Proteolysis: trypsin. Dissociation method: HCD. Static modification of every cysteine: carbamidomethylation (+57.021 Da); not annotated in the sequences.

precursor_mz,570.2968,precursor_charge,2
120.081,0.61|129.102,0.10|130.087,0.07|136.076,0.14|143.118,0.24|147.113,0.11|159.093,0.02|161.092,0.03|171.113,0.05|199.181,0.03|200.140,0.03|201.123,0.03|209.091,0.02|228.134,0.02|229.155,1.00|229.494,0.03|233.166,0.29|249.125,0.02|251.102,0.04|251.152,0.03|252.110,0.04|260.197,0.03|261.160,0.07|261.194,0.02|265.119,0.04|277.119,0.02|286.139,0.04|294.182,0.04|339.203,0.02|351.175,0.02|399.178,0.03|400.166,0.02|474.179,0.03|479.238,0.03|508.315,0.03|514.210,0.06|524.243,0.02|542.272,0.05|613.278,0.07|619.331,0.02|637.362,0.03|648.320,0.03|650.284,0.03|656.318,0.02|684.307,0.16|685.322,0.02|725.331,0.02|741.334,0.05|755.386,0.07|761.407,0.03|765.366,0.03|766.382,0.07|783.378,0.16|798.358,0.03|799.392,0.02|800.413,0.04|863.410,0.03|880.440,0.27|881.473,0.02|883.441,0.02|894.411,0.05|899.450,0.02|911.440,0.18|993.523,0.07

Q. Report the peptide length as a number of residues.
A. Residue count: 10.

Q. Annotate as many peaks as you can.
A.
y2 +PL: 229.155
b2 +GI: 171.113
b3 +D: 286.139
b6 +FHN: 684.307
b7 +V: 783.378
b8 +Q: 911.440
y3-H2O: 339.203
b7-H2O: 765.366
b8-NH3: 894.411
a2: 143.118
a6: 656.318
a7: 755.386
a8: 883.441
int(VQ-CO): 200.140
int(VQ): 228.134
int(HN): 252.110
int(HNV): 351.175
int(FHN): 399.178
int(HNVQ): 479.238
immonium F: 120.081

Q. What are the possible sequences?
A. GIDFHNVQPL, 0.98

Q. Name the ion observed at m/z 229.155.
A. The identity of the m/z 229.155 peak is y2: the last 2 residues (PL), charge 1+.